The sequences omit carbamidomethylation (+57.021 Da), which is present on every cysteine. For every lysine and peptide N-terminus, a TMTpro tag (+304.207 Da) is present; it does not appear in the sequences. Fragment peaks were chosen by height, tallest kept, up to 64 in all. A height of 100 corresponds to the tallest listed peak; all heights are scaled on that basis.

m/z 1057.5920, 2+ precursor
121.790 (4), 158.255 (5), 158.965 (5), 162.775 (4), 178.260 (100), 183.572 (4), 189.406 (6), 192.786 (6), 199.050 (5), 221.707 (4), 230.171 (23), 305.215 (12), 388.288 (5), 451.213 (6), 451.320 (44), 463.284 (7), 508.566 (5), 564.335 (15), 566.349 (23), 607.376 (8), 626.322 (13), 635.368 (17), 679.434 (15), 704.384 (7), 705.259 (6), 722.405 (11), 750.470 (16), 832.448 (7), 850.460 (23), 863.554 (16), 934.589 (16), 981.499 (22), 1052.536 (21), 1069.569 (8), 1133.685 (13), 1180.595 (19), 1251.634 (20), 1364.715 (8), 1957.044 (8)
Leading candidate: GTTASQMAQALALDK
Confidence in the match: 99%
Alternatives: n/a
Chemical formula: C78[13C]14H158N20[15N]4O29S
Error: -0.2 ppm
Explained intensity: 61%
Assignments: 305.215 [tag ion]; 451.320 [y1]; 463.284 [b2]; 564.335 [b3]; 566.349 [y2]; 607.376 [a4]; 635.368 [b4]; 679.434 [y3]; 704.384 [b5-H2O]; 722.405 [b5]; 750.470 [y4]; 832.448 [b6-H2O]; 850.460 [b6]; 863.554 [y5]; 934.589 [y6]; 981.499 [b7]; 1052.536 [b8]; 1133.685 [y8]; 1180.595 [b9]; 1251.634 [b10]; 1364.715 [b11]

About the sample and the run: The sample comes from Mus musculus. Digest: trypsin. Precursors were fragmented using HCD; instrument: Orbitrap Fusion Lumos.